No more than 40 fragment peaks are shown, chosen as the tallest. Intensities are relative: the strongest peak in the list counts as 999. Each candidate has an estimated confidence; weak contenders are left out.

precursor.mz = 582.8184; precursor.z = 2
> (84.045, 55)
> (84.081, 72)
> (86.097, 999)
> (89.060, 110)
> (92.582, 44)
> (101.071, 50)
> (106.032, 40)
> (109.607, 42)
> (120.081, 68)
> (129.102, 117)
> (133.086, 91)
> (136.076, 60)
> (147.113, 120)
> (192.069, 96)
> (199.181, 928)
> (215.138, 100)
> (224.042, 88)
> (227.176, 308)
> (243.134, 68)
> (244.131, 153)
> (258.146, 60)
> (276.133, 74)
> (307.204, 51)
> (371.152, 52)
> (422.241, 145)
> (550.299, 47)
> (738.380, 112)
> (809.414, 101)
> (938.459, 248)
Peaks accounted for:
imm. E-H2O: 84.045
imm. K-NH3: 84.081
imm. L/I: 86.097
imm. Q: 101.071
imm. F: 120.081
y1-H2O: 129.102
y1: 147.113
a2: 199.181
int. LE-CO: 215.138
b2: 227.176
int. LE: 243.134
y2-NH3: 258.146
int. QF: 276.133
y3: 422.241
y4: 550.299
y6: 738.380
y7: 809.414
y8: 938.459
Possible sequences: {"LLEASTQFQK": "99%"}
PTMs: none | Monoisotopic mass: 1163.6186 Da | Intensity explained: 82% | Protein: Solute carrier family 12 member 2 (Slc12a2, P55012) | Protein's organism: Mus musculus | Precursor neutral mass: 1163.622 Da | Order not shown by the fragments: S5-T6, F8-Q9

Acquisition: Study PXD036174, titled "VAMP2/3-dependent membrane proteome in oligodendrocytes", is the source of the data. Sample: Mus musculus. The study asks which oligodendrocyte surface proteins depend on VAMP2/3-mediated exocytosis for delivery to the plasma membrane. Primary oligodendrocyte precursors from mice expressing oligodendrocyte-targeted botulinum toxin (iBot;Cnp-Cre) and littermate controls were differentiated for 5 days, surface-biotinylated and pulled down with streptavidin. Non-biotinylated control cells served to exclude non-specific binders. Recorded for this sample: material: primary oligodendrocytes, cultured; genotype: iBot;Cnp-Cre (oligodendrocyte botulinum toxin, VAMP2/3 inactivated); time: 5 days differentiation; medium: DMEM-SATO differentiation medium with T3; extract: streptavidin pulldown of surface-biotinylated proteins. Proteolytic enzyme: trypsin. Instrument used: Q Exactive HF.